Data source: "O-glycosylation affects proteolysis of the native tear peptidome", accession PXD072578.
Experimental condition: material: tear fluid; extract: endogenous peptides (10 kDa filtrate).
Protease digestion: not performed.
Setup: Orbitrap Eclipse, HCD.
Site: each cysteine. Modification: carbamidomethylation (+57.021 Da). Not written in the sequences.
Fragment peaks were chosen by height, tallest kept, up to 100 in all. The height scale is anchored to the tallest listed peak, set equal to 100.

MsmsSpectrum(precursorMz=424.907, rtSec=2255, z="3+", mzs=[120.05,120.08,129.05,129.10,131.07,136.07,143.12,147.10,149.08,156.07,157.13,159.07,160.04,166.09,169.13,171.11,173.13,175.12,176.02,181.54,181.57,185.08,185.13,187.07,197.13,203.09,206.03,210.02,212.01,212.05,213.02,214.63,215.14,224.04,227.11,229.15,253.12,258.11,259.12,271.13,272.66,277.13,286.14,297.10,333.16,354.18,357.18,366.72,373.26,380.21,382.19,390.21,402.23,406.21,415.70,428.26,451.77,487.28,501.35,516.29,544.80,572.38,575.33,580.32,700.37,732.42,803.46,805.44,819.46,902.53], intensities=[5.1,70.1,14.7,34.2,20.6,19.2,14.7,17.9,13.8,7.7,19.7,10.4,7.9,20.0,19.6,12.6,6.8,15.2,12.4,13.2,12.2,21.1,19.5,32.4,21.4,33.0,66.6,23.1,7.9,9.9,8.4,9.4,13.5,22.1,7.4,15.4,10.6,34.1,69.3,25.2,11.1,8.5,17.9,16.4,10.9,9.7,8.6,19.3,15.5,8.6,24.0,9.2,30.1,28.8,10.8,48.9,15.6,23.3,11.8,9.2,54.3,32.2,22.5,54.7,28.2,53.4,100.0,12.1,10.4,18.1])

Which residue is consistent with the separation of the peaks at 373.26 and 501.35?
Subtraction gives 128.09, which matches the residue mass of lysine (K) (128.09).

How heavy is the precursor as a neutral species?
Mass (neutral) 1271.699 Da, computed as (m/z − 1.00728) × 3.

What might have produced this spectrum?
IADAVACAKRVV
Probability: 99%

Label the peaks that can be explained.
803.46 [y7] | 580.32 [y11++] | 544.80 [y10++] | 732.42 [y6] | 258.11 [int(ADA)] | 572.38 [y5] | 402.23 [y7++] | 487.28 [y9++] | 157.13 [a2] | 185.13 [b2] | 366.72 [y6++] | 902.53 [y8] | 286.14 [int(DAV)] | 451.77 [y8++] | 373.26 [y3] | 501.35 [y4] | 357.18 [int(ADAV)]

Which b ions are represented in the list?
b2.

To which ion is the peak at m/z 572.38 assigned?
m/z: 572.38 | Ion: y5 | Description: the last 5 residues (AKRVV), charge 1+

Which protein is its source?
Lysozyme C (LYZ, P61626), residues 107 to 118.

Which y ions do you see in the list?
y3, y4, y5, y6, y7, y8, y9, y10 and y11.